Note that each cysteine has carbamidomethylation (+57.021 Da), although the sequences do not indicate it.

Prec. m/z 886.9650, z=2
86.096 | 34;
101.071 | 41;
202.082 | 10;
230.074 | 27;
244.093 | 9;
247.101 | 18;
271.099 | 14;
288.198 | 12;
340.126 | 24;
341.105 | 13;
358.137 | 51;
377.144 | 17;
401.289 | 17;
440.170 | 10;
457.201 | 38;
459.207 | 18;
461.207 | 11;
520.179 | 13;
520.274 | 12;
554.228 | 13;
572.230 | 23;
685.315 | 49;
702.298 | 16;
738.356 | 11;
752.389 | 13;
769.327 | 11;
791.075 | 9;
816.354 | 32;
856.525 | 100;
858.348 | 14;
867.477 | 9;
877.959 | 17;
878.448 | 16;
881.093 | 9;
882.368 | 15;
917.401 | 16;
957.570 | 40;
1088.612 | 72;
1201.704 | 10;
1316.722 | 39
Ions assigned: 401.289 y3; 856.525 y8; 957.570 y9; 1088.612 y10; 1201.704 y11; 1316.722 y12; 230.074 b2; 358.137 b3; 457.201 b4; 572.230 b5; 685.315 b6; 816.354 b7; 917.401 b8; 340.126 b3-H2O; 341.105 b3-NH3; 202.082 a2; 877.959 prec-H2O^2+; 878.448 prec-NH3^2+; 244.093 internal-DQ; 461.207 internal-DIMT; 86.096 imm. L/I; 101.071 imm. Q
Top candidate: NDQVDIMTPGTTVILR
Conf.: 0.99
Could also be: -
Bond coverage: 8 of 15; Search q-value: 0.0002; From protein: Single-stranded DNA binding protein Ssb-like OB fold domain-containing protein (L484_001332, W9RPM9); Location: 87-102; Observed mass: 1771.915 Da; Stretches of unproven order: N1-D2, P9-V13, I14-R16

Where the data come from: Sampled organism(s): Morus alba. Experimental condition: material: suspension culture cells; extract: total protein, phenol extraction, tryptic digest. The peptides result from digestion with trypsin. Mass spectrometer: 6550 iFunnel Q-TOF LC/MS. Fragmentation method: CID.